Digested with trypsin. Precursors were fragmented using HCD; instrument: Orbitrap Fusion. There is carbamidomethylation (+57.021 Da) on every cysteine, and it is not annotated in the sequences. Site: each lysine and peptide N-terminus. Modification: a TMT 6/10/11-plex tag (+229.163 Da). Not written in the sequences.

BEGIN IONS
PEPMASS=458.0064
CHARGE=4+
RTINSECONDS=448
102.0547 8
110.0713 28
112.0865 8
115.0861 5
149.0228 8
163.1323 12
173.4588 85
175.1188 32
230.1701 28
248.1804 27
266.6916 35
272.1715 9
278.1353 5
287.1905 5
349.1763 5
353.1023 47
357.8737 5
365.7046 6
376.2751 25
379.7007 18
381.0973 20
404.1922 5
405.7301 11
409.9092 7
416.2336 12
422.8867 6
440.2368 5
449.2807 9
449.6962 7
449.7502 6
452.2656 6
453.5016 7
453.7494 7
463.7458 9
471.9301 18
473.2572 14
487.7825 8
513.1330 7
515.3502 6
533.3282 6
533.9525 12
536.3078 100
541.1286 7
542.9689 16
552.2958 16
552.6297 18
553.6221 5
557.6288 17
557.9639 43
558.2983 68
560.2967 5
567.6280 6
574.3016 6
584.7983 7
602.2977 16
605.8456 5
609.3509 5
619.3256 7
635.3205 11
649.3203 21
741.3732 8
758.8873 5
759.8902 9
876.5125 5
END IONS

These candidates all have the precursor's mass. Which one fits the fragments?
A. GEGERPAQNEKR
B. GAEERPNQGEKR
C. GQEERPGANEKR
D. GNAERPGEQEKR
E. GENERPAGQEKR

(A)
Compare the matched b and y ions: 17 for A, 6 for B, 8 for C, 6 for D and 8 for E.

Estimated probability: 0.99
Peak identities:
102.05,E immonium
112.09,R-NH3 immonium
175.12,y1
230.17,tag ion
266.69,y2 2+
287.19,b1
357.87,y7 3+
379.70,b5 2+
409.91,y8 3+
416.23,b2
452.27,y5 2+
453.50,prec-H2O 4+
453.75,prec-NH3 4+
463.75,b7 2+
471.93,y10 3+
473.26,b3
487.78,y6 2+
515.35,y2-NH3
536.31,y7 2+
552.30,b11 3+
552.63,b11 3+ 13C
574.30,a4
584.80,b9 2+
602.30,b4
605.85,y8-NH3 2+
649.32,b10 2+
741.37,b5-NH3